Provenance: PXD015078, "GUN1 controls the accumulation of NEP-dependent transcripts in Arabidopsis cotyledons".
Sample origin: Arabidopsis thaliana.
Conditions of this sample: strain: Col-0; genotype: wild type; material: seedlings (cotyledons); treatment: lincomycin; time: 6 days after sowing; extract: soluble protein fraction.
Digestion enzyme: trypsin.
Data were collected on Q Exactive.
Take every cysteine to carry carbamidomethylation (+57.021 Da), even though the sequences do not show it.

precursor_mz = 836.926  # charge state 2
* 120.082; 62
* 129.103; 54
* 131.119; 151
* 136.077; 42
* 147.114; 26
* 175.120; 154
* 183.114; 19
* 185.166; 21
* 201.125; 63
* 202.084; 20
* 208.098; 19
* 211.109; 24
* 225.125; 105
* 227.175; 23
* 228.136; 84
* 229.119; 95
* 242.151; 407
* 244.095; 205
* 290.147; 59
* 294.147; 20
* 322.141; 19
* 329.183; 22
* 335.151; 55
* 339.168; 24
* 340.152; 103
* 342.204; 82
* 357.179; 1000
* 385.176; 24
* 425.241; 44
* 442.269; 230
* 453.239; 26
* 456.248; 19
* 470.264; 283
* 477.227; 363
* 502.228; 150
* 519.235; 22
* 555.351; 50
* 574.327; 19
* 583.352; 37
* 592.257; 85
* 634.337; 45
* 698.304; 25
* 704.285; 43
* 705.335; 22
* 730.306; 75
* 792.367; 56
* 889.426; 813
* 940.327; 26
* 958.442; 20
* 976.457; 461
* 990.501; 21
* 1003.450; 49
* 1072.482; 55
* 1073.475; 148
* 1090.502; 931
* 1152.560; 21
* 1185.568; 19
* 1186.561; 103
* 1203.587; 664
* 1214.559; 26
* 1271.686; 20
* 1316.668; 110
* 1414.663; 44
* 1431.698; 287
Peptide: LQDIINSPSLDAACR
Confidence in the match: 99%
Other candidates: -
PTMs: only the fixed ones; Elemental formula: C69H117N21O25S; Intensity explained: 87%; Bond coverage: 12 of 14; Precursor neutral mass: 1671.837 Da; Residues the ladder does not order: L1-Q2
Labelled peaks: {"y1+ +R": 175.120, "y2+ +C": 335.151, "y4+ +AA": 477.227, "y5+ +D": 592.257, "y6+ +L": 705.335, "y7+ +S": 792.367, "y8+ +P": 889.426, "y9+ +S": 976.457, "y10+ +N": 1090.502, "y11+ +I": 1203.587, "y12+ +I": 1316.668, "y13+ +D": 1431.698, "b2+ +LQ": 242.151, "b3+ +D": 357.179, "b4+ +I": 470.264, "b5+ +I": 583.352, "y9-H2O+": 958.442, "y10-H2O+": 1072.482, "y10-NH3+": 1073.475, "y11-H2O+": 1185.568, "y11-NH3+": 1186.561, "y13-NH3+": 1414.663, "b2-NH3+": 225.125, "b3-H2O+": 339.168, "b3-NH3+": 340.152, "b4-NH3+": 453.239, "a3+": 329.183, "a4+": 442.269, "a5+": 555.351, "int(SL-H2O)": 183.114, "int(SL)": 201.125, "int(NS)": 202.084, "int(II)": 227.175, "int(IN)": 228.136, "int(DI)": 229.119, "int(QD)": 244.095, "int(DII)": 342.204, "int(DIIN)": 456.248}